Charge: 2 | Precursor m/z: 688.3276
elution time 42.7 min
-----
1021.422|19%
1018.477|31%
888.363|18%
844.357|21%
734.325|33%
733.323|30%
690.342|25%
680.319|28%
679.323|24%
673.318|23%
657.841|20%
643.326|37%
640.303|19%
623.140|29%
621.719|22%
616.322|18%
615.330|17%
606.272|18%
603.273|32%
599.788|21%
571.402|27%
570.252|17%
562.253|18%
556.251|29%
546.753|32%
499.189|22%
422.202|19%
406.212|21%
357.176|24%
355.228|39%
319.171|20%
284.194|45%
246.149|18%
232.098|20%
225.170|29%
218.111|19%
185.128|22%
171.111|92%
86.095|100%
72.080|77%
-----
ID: VAIAC[+57.0215]QGGGSHTAF
Match probability: 45%
Lower-ranked matches: none close
Observed mass: 1374.641 Da
Marked peaks: 72.080 V immonium | 86.095 L/I immonium | 171.111 b2 | 185.128 internal AI | 284.194 b3 | 355.228 b4 | 562.253 y5 | 570.252 b12²⁺ | 603.273 y12²⁺ | 643.326 b6 | 679.323 precursor-H2O²⁺ | 733.323 y8 | 844.357 y9-NH3 | 1021.422 y10

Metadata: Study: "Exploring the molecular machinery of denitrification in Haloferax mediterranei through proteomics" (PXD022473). Source species: Haloferax mediterranei ATCC 33500. Conditions of this sample: strain: R-4 (ATCC 33500); material: membrane fraction (detergent micelles); genotype: wild type; treatment: anaerobic with 50 mM nitrate (denitrifying); time: 6 days anaerobic incubation; medium: 20% salt water with 0.5% yeast extract; extract: Triton X-100 solubilised membrane proteins; method: reversed-phase peptide LC, positive ESI QTOF, Auto MS/MS. Peptides were produced with trypsin as the protease. Spectra were acquired by CID fragmentation.